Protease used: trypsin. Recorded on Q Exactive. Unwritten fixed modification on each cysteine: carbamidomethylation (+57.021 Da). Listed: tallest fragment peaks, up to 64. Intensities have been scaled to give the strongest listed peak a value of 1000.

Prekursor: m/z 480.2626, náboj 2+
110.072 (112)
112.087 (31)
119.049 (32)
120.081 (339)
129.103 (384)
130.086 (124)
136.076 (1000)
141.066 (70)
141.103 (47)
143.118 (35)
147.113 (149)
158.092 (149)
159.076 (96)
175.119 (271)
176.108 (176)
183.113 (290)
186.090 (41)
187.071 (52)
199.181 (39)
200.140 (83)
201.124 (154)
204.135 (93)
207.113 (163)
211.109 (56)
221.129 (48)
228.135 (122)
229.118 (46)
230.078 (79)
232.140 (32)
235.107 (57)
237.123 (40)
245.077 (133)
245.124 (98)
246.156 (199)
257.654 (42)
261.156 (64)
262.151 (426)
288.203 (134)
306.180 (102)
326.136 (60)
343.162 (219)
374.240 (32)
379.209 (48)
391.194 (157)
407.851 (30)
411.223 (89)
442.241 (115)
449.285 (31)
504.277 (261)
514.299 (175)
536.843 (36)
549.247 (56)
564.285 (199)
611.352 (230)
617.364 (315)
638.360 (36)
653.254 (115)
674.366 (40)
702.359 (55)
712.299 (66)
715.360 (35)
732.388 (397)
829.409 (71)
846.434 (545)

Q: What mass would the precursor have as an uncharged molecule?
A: It comes to 958.511 Da, via (m/z − 1.00728) × 2.

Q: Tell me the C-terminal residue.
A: Arginine, written R.

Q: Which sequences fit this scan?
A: INDLIESR
ID confidence: confident
Competing matches: nothing close

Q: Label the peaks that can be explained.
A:
112.087,imm. R-NH3
158.092,y1-NH3
175.119,y1
200.140,a2
211.109,b2-NH3
228.135,b2
245.124,y2-NH3
262.151,y2
326.136,b3-NH3
343.162,b3
391.194,y3
504.277,y4
617.364,y5
715.360,y6-NH3
732.388,y6
829.409,y7-NH3
846.434,y7

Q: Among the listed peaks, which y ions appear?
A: y1, y2, y3, y4, y5, y6 and y7.

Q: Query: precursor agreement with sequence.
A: m/z calculated: 480.2615. Resulting error: +2.4 ppm.